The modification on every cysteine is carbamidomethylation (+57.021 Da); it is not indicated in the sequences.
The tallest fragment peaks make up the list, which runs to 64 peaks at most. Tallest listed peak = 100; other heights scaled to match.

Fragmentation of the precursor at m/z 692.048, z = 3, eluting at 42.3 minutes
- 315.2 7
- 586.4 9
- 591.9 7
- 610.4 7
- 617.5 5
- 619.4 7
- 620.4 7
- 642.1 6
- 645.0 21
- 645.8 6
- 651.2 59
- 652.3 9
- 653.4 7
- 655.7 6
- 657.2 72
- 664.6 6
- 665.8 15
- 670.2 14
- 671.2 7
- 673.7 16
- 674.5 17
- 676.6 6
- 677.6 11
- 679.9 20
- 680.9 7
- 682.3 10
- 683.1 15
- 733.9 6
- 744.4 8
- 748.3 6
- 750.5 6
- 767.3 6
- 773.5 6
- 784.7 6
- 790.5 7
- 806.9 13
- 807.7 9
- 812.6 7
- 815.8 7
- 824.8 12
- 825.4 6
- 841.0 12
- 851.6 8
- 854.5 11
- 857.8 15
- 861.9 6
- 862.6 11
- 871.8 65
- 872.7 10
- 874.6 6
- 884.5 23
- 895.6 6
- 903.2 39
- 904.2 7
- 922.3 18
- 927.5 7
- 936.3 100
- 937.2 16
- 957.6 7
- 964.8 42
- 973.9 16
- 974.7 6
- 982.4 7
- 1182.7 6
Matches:
- [Delta:H(2)C(2)]-LGYRVESLARIQSLEEGK [likely]
Observed mass: 2073.122 Da
Identified fragments:
- 315.2 7 y(3)-H2O
- 586.4 9 b(10)++
- 591.9 7 none
- 610.4 7 none
- 617.5 5 none
- 619.4 7 none
- 620.4 7 none
- 642.1 6 none
- 645.0 21 none
- 645.8 6 none
- 651.2 59 none
- 652.3 9 none
- 653.4 7 none
- 655.7 6 none
- 657.2 72 none
- 664.6 6 none
- 665.8 15 y(12)++
- 670.2 14 none
- 671.2 7 none
- 673.7 16 none
- 674.5 17 none
- 676.6 6 none
- 677.6 11 none
- 679.9 20 none
- 680.9 7 none
- 682.3 10 none
- 683.1 15 none
- 733.9 6 none
- 744.4 8 b(6)
- 748.3 6 none
- 750.5 6 b(13)++
- 767.3 6 none
- 773.5 6 none
- 784.7 6 none
- 790.5 7 y(7)
- 806.9 13 b(14)++
- 807.7 9 none
- 812.6 7 none
- 815.8 7 none
- 824.8 12 none
- 825.4 6 none
- 841.0 12 none
- 851.6 8 none
- 854.5 11 none
- 857.8 15 none
- 861.9 6 none
- 862.6 11 b(15)-H2O++
- 871.8 65 b(15)++
- 872.7 10 none
- 874.6 6 none
- 884.5 23 none
- 895.6 6 none
- 903.2 39 y(8)
- 904.2 7 y(8) 13C
- 922.3 18 none
- 927.5 7 none
- 936.3 100 b(16)++
- 937.2 16 none
- 957.6 7 none
- 964.8 42 b(17)++
- 973.9 16 none
- 974.7 6 none
- 982.4 7 none
- 1182.7 6 none

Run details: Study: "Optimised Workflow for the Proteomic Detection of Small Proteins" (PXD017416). This one is from Bacillus subtilis subsp. subtilis str. 168. The sample: strain: 168 trp+; material: cells (intracellular proteins); extract: Lys-C digest; method: LTQ Orbitrap Elite, CID. The fragmentation method was CID. Expect fragment mass errors of up to 0.5 m/z.